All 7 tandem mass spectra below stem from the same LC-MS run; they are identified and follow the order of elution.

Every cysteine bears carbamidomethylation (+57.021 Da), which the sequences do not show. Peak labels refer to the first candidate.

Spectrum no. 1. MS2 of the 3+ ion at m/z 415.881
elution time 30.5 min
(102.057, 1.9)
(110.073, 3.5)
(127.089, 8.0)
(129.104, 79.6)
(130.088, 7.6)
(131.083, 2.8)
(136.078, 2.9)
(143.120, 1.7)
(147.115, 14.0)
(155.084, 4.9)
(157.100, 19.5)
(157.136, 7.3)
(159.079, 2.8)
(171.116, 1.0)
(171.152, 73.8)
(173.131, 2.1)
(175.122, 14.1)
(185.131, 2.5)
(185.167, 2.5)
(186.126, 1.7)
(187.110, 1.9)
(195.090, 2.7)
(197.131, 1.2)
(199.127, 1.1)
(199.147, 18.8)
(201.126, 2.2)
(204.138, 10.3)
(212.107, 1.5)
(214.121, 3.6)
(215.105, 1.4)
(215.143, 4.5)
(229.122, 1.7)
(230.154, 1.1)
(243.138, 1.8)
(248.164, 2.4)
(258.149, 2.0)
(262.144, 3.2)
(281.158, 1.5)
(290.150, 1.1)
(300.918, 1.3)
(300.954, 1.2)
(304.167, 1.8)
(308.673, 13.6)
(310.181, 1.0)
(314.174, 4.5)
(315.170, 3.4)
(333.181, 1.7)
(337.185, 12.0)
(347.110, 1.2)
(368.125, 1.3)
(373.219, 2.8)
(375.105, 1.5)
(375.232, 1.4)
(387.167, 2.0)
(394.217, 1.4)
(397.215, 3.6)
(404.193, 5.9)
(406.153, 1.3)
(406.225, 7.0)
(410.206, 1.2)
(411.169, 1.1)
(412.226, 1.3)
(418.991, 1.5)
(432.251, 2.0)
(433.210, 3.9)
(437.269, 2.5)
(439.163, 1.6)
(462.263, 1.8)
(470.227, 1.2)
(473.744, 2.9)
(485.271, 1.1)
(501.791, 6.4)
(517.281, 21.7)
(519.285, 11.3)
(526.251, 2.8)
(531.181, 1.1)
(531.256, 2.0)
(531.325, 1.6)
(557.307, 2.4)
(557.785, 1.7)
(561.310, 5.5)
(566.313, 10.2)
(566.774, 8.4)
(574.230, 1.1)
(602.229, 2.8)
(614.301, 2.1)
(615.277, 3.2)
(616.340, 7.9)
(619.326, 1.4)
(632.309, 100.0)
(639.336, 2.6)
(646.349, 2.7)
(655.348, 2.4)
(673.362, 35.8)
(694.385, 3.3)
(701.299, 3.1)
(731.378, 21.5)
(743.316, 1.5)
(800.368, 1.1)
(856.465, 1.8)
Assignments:
147.12 → y1 +K
204.14 → y2 +G
333.18 → y3 +E
432.25 → y4 +V
531.33 → y5 +V
694.39 → y6 +Y
473.74 → y8^2 +DH
531.26 → y9^2 +D
566.77 → y10^2 +A
185.13 → b2 +IA
129.10 → y1-18
130.09 → y1-17
186.13 → y2-18
187.11 → y2-17
315.17 → y3-18
157.14 → a2
410.21 → precursor-17^3
102.06 → E immonium
110.07 → H immonium
136.08 → Y immonium
Call: IADDHYVVEGK
Estimated probability: 90%
Close rivals: none
PTMs: none
Theoretical neutral mass: 1244.6037 Da
Source protein: Putative magnesium efflux pump (yhdP, A0A2X0RRQ0)

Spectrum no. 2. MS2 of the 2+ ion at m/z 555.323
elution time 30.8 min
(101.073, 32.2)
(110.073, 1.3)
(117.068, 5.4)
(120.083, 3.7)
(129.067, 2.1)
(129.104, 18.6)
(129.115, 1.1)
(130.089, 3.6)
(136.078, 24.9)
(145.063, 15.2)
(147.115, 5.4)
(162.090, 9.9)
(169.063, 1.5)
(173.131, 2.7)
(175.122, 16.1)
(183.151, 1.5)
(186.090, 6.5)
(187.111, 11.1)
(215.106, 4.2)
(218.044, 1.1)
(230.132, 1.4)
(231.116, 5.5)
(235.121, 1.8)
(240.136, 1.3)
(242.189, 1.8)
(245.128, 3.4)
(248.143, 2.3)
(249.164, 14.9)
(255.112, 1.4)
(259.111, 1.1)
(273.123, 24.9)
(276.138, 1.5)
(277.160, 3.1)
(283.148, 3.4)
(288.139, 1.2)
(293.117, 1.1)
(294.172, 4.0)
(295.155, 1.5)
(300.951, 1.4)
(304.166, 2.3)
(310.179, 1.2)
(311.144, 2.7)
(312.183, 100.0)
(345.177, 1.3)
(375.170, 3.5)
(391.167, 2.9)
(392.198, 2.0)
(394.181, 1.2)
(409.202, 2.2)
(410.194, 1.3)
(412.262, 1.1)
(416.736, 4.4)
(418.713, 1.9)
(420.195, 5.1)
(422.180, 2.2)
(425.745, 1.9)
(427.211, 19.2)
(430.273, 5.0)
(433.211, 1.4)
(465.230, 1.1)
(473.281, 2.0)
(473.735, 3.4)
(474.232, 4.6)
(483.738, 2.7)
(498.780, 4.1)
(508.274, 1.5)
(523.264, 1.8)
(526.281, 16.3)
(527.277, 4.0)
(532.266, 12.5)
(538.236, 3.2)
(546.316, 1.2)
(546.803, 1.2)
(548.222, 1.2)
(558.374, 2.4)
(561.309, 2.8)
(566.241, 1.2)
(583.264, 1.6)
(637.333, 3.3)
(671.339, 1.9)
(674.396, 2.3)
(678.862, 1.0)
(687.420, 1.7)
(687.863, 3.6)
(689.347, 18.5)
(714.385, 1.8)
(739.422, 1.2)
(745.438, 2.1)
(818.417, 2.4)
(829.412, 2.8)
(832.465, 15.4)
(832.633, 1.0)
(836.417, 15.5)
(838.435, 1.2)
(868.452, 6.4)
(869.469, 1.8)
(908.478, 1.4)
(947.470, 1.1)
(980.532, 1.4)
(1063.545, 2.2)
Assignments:
147.12 → y1 +K
310.18 → y2 +Y
739.42 → y6
868.45 → y7 +E
498.78 → y8^2 +K
242.19 → b2 +LK
129.10 → y1-18
130.09 → y1-17
546.32 → precursor-18^2
546.80 → precursor-17^2
136.08 → Y immonium
Call: LKENLTTYK
Estimated probability: 90%
Close rivals: none
PTMs: none
Theoretical neutral mass: 1108.6128 Da
Source protein: DNA polymerase I (polA, A0A1D2LXK9)
Further peaks fit a co-eluting peptide: YISALKEER (2+, m/z 554.81): y1 175.12, b2 277.16, y2 304.17, y3 433.21, y4 561.31, y5 674.40, y7 832.47

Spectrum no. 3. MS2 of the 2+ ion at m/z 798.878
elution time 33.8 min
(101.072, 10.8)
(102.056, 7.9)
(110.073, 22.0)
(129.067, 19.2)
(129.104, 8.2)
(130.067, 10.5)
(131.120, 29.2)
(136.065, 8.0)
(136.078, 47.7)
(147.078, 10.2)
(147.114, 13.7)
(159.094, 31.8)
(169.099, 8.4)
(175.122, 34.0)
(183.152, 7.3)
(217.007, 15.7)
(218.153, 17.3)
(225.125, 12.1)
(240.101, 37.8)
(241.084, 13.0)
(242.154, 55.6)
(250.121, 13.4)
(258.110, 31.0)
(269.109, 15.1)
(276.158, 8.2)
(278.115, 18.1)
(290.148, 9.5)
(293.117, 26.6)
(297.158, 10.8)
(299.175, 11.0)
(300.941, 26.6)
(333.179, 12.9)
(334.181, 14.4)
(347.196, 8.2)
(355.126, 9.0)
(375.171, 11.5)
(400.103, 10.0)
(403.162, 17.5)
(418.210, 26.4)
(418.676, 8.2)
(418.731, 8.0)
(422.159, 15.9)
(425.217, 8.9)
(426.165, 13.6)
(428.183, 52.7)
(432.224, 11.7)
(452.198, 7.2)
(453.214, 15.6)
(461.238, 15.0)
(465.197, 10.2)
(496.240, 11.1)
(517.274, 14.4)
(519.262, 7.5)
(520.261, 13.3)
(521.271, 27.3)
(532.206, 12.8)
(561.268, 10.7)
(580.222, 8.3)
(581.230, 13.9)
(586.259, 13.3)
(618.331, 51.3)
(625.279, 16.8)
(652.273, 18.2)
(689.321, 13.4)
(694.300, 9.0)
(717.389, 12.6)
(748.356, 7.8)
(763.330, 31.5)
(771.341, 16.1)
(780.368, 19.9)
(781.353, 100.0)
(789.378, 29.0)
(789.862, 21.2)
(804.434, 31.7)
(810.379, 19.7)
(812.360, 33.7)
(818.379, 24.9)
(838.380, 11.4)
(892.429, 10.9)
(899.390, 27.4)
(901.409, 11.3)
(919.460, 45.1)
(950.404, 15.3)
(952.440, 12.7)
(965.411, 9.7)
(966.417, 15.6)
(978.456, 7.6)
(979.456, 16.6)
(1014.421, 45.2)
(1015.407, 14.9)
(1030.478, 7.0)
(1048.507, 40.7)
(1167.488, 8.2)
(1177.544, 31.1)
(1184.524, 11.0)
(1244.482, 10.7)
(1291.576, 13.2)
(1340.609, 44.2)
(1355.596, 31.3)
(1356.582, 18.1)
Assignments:
147.11 → y1 +K
276.16 → y2 +E
586.26 → y4 +YM(ox)
812.36 → y6 +PE
899.39 → y7 +S
1014.42 → y8 +D
1184.52 → y10 +GI
1355.60 → y12 +GN
242.15 → b2 +LQ
299.18 → b3 +G
129.10 → y1-18
748.36 → y6-64
1167.49 → y10-17
225.13 → b2-17
453.21 → b5-17
789.86 → precursor-18^2
101.07 → Q immonium
102.06 → E immonium
136.08 → Y immonium
Call: LQGNGIDSPEYM(ox)EK
Estimated probability: 99%
Close rivals: none
PTMs: oxidation on M12
Theoretical neutral mass: 1595.7137 Da
Further peaks fit a co-eluting peptide: EQYEEDSVTVQDR (2+, m/z 799.36): y1 175.12, b2 258.11, y2 290.15, y3 418.21, y5 618.33, y7 804.43, y8 919.46, y9 1048.51, y10 1177.54, y11 1340.61

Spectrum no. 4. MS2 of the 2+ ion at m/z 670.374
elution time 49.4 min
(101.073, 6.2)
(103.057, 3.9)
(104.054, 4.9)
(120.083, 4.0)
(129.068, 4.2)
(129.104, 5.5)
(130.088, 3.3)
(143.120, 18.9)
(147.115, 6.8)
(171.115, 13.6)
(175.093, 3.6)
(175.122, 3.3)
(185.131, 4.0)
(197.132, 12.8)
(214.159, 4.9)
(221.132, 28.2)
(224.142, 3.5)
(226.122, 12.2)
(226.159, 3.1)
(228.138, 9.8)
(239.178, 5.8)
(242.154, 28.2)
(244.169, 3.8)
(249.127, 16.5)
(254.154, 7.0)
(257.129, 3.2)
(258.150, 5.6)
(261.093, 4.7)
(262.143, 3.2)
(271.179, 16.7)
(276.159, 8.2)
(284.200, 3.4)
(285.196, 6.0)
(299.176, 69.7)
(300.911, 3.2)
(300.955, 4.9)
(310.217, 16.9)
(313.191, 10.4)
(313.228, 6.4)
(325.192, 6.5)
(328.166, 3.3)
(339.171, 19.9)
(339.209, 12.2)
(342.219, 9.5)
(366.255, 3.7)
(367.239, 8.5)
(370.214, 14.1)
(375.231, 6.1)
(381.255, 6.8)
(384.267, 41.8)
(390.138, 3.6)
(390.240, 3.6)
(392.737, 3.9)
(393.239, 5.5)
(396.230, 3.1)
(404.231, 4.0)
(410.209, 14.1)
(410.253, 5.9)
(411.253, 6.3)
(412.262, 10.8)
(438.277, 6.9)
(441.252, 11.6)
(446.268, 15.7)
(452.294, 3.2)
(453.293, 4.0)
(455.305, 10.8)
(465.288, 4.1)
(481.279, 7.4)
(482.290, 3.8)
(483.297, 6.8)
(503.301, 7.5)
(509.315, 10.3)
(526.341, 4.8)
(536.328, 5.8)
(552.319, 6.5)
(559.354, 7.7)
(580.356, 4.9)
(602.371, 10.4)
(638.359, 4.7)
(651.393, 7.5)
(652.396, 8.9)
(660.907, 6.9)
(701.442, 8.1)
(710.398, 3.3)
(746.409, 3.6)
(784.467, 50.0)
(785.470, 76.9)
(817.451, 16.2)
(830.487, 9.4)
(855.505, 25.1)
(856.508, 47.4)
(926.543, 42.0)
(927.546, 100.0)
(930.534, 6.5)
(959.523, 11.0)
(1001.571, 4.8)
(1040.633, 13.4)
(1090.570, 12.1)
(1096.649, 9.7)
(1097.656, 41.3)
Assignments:
147.12 → y1 +K
262.14 → y2 +D
390.24 → y3 +K
746.41 → y6 +NEI
817.45 → y7 +A
930.53 → y8 +I
1001.57 → y9 +A
339.17 → b3 +(pyro)-QVQ
410.21 → b4 +A
129.10 → y1-18
130.09 → y1-17
101.07 → Q immonium
Call: (pyro)-QVQAIANEIKDK
Estimated probability: 90%
Close rivals: none
PTMs: cyclisation to pyroglutamate on the N-terminus
Theoretical neutral mass: 1338.7143 Da
Source protein: Ribosomal silencing factor RsfS (rsfS, A0A2X0QDF1)
Further peaks fit a co-eluting peptide: AGIGIAAPQIAVEK (2+, m/z 669.40): b2 129.07, b3 242.15, y2 276.16, b4 299.18, y3 375.23, b5 412.26, y4 446.27, b6 483.30, y5 559.35, b8 651.39, y7 784.47, y8 855.51, y9 926.54, y11 1096.65

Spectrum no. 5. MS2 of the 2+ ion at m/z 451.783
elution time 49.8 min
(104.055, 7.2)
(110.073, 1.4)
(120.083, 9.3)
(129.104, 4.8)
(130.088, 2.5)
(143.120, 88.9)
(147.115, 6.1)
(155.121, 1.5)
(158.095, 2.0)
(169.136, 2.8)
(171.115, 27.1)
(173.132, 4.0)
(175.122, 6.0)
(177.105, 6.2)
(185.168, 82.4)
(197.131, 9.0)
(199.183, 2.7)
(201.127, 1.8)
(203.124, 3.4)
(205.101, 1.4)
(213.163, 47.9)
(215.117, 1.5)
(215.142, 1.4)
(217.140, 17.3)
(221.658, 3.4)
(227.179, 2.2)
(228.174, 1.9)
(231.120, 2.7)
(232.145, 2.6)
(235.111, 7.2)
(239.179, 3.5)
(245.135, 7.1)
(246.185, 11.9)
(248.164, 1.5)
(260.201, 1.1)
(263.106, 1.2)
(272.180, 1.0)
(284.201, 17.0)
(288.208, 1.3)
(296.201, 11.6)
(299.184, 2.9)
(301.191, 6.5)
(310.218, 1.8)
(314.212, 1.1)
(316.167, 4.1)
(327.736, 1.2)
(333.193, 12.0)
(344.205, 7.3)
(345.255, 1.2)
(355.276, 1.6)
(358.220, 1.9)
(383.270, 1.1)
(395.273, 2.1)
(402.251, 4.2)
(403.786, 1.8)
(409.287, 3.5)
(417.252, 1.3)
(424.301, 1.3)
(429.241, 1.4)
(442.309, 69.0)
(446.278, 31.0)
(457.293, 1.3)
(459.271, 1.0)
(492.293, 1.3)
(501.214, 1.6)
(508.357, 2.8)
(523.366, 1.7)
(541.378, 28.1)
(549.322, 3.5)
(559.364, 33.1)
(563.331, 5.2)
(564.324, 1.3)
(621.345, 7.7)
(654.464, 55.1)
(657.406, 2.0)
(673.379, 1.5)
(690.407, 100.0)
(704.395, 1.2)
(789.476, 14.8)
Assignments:
175.12 → y1 +R
232.15 → y2 +G
333.19 → y3 +T
446.28 → y4 +L
559.36 → y5 +L
690.41 → y6 +M
789.48 → y7 +V
213.16 → b2 +IV
344.21 → b3 +M
457.29 → b4 +L
158.10 → y1-17
215.12 → y2-17
316.17 → y3-17
673.38 → y6-17
185.17 → a2
197.13 → LT-18 internal
199.18 → LL-28 internal
203.12 → VM-28 internal
215.14 → LT internal
217.14 → ML-28 internal
227.18 → LL internal
231.12 → VM internal
245.14 → ML internal
358.22 → MLL internal
459.27 → MLLT internal
104.06 → M immonium
Call: IVMLLTGR
Estimated probability: 99%
Close rivals: none
PTMs: none
Theoretical neutral mass: 901.5419 Da
Source protein: Aspartate--tRNA ligase (aspS, A0A1D2K775)

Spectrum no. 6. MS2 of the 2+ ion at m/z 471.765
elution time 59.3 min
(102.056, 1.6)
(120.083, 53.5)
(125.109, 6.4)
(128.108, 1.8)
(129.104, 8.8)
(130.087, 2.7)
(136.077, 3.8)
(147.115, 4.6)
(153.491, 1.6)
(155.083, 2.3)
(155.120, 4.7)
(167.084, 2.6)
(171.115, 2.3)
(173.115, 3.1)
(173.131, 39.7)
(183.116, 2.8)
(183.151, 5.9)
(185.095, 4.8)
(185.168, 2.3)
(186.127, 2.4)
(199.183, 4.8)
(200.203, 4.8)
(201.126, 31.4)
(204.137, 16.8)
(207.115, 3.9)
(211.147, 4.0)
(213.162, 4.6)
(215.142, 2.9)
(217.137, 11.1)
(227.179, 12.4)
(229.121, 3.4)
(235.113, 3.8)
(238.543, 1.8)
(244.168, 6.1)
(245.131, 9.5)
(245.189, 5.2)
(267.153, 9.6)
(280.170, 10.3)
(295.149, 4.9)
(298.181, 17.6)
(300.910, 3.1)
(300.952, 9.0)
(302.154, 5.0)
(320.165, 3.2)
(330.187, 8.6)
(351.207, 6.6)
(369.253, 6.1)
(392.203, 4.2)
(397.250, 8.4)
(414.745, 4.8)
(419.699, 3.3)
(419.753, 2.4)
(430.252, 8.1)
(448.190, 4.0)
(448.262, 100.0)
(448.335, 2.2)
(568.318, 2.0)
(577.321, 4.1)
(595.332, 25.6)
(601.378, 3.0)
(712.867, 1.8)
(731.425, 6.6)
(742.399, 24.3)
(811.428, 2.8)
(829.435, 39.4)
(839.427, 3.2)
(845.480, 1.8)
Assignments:
147.12 → y1 +K
204.14 → y2 +G
351.21 → y3 +F
448.26 → y4 +P
595.33 → y5 +F
742.40 → y6 +F
829.44 → y7 +S
201.13 → b2 +LS
129.10 → y1-18
130.09 → y1-17
186.13 → y2-18
430.25 → y4-18
811.43 → y7-18
183.12 → b2-18
330.19 → b3-18
173.13 → a2
207.12 → SF-28 internal
217.14 → FP-28 internal
235.11 → SF internal
245.13 → FP internal
267.15 → FF-28 internal
295.15 → FF internal
302.15 → PFG internal
392.20 → FFP internal
120.08 → F immonium
Call: LSFFPFGK
Estimated probability: 99%
Close rivals: none
PTMs: none
Theoretical neutral mass: 941.5011 Da

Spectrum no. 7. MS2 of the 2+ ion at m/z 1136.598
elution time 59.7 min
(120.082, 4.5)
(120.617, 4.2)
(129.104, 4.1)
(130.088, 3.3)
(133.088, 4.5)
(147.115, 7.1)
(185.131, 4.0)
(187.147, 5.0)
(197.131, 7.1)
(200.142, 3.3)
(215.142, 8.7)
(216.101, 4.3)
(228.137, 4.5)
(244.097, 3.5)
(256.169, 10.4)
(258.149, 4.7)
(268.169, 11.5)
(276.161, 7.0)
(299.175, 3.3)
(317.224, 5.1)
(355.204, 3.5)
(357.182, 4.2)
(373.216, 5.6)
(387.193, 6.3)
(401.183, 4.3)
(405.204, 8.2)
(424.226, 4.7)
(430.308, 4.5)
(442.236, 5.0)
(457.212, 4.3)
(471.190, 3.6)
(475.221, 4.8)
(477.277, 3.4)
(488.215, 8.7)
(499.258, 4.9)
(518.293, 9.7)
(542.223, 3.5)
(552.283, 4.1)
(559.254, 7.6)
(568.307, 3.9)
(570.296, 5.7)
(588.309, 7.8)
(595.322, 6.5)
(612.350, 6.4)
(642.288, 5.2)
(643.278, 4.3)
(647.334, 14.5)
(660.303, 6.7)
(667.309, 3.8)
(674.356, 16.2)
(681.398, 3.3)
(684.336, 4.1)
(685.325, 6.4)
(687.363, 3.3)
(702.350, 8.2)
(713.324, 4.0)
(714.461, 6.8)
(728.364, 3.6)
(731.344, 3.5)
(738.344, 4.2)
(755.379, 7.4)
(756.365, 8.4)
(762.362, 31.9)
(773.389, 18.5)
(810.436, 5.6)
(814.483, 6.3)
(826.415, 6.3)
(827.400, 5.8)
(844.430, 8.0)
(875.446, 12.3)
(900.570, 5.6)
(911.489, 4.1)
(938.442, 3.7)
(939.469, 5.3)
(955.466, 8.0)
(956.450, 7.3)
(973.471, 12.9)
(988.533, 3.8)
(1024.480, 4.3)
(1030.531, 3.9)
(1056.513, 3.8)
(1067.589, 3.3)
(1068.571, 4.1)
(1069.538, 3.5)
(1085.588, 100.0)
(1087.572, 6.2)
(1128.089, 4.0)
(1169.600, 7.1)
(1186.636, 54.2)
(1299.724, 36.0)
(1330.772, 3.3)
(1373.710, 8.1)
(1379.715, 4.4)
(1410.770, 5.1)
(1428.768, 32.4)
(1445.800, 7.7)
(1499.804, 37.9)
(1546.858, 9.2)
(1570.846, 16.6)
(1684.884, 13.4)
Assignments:
147.12 → y1 +K
276.16 → y2 +E
405.20 → y3 +E
518.29 → y4 +L
647.33 → y5 +E
762.36 → y6 +D
875.45 → y7 +I
988.53 → y8 +L
1085.59 → y9 +P
1186.64 → y10 +T
1299.72 → y11 +L
1428.77 → y12 +E
1499.80 → y13 +A
1570.85 → y14 +A
1684.88 → y15 +N
215.14 → b2 +IT
373.22 → b4 +AS
588.31 → b6 +SQ
702.35 → b7 +N
773.39 → b8 +A
844.43 → b9 +A
973.47 → b10 +E
129.10 → y1-18
130.09 → y1-17
258.15 → y2-18
387.19 → y3-18
1068.57 → y9-17
197.13 → b2-18
268.17 → b3-18
355.20 → b4-18
442.24 → b5-18
570.30 → b6-18
684.34 → b7-18
685.33 → b7-17
755.38 → b8-18
756.37 → b8-17
826.42 → b9-18
827.40 → b9-17
955.47 → b10-18
956.45 → b10-17
1069.54 → b11-17
1169.60 → b12-18
187.15 → a2
674.36 → a7
1128.09 → precursor-17^2
216.10 → SQ internal
401.18 → SQNA internal
568.31 → PLIDE internal
Call: ITASSQNAAELTPLIDELEEK
Estimated probability: 99%
Close rivals: none
PTMs: none
Theoretical neutral mass: 2271.1482 Da
Source protein: Putative competence-damage inducible protein (cinA, A0A1D2L7N7)

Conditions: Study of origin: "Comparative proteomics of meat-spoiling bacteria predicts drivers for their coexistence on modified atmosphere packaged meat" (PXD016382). Sample conditions: material: bacterial cells; medium: meat simulation medium; time: exponential growth phase. Digestion protease: trypsin. MS instrument: Q Exactive HF-X | fragmentation: HCD.